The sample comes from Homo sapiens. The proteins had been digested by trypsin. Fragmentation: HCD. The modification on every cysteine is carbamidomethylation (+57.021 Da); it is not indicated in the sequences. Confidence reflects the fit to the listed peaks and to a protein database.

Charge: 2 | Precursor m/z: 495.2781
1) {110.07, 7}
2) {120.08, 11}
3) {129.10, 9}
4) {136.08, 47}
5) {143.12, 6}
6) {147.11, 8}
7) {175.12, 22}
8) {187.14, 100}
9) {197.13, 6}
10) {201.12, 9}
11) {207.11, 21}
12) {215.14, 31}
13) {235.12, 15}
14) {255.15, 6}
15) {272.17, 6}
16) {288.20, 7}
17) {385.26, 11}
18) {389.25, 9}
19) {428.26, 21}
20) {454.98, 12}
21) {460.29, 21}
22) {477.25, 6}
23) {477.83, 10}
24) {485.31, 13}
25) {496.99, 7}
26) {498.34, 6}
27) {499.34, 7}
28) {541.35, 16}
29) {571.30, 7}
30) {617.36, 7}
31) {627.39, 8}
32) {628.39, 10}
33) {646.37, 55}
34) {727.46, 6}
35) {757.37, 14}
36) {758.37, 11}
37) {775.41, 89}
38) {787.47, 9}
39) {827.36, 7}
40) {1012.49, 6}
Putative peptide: TLEWATIR - 0.99
Mods: none | Formula: C45H72N12O13 | Mass error: +7.5 ppm | Share of listed intensity explained: 50% | Backbone bonds with an ion: 6 of 7
Matched peaks:
187.14: a2
775.41: y6
646.37: y5
215.14: b2
175.12: y1
460.29: y4
389.25: y3
288.20: y2
197.13: b2-H2O